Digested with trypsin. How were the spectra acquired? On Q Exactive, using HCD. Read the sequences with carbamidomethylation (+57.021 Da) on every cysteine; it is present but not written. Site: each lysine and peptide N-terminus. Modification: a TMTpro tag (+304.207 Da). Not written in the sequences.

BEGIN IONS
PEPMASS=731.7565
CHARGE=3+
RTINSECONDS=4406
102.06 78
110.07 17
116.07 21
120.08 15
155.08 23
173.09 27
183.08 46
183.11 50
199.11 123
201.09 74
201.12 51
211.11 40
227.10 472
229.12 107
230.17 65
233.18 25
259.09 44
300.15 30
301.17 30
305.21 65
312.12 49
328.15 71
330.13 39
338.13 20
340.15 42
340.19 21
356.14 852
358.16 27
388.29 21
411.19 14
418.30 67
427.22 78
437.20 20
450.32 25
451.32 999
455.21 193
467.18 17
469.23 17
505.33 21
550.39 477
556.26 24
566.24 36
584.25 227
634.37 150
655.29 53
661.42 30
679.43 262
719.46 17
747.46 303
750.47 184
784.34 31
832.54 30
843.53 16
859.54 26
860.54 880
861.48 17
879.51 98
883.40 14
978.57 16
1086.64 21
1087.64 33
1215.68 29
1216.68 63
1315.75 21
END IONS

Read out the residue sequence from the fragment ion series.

Precursor (3+) at m/z 731.7565: neutral mass 2192.248 Da.

y series read C-terminus first; origin at water plus a proton (19.018):
y1 451.32: +432.30 = K(+304.21)
y2 550.39: +99.07 = V
y3 679.43: +129.04 = E
y4 750.47: +71.04 = A
y5 879.51: +129.04 = E
y6 978.57: +99.06 = V
Subtracting the last y ion from MH+: 1214.68 = a stretch of undetermined residues

The b ladder begins at 1.007 (a proton) and is read from the N-terminus:
b1 418.30: +417.29 = L/I with the terminal +304.21
b2 505.33: +87.03 = S
b3 634.37: +129.04 = E
b4 747.46: +113.09 = L/I
b5 860.54: +113.08 = L/I
b7 1086.64: +226.10 = a mass that would fit E + P
b8 1215.68: +129.04 = E

These singly charged ions give only part of the sequence: LSELL(226.10 Da)EVEAEVK. I and L are not distinguished.

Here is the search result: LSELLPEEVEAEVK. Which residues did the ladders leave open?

PE accounts for the 226.10 gap (calc. 226.095).
The peptide's calculated mass is 2192.244 Da.

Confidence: 0.99
Matched peaks: 102.06 imm. E, 173.09 int. EA-CO, 183.08 int. EA-H2O, 199.11 int. PE-CO, 201.09 int. EA, 201.12 int. EV-CO, 211.11 int. EV-H2O, 227.10 int. PE, 229.12 int. EV, 259.09 int. EE, 300.15 int. VEA, 305.21 whole tag, 312.12 int. EAE-H2O, 330.13 int. EAE, 338.13 int. PEE-H2O, 340.15 int. EEV-H2O, 340.19 int. LPE, 356.14 int. PEE, 358.16 int. EEV, 418.30 b1, 451.32 y1, 455.21 int. PEEV, 469.23 int. LPEE, 505.33 b2, 550.39 y2, 584.25 int. PEEVE, 634.37 b3, 655.29 int. PEEVEA, 661.42 y3-H2O, 679.43 y3, 719.46 a4, 747.46 b4, 750.47 y4, 832.54 a5, 860.54 b5, 879.51 y5, 978.57 y6, 1086.64 b7, 1215.68 b8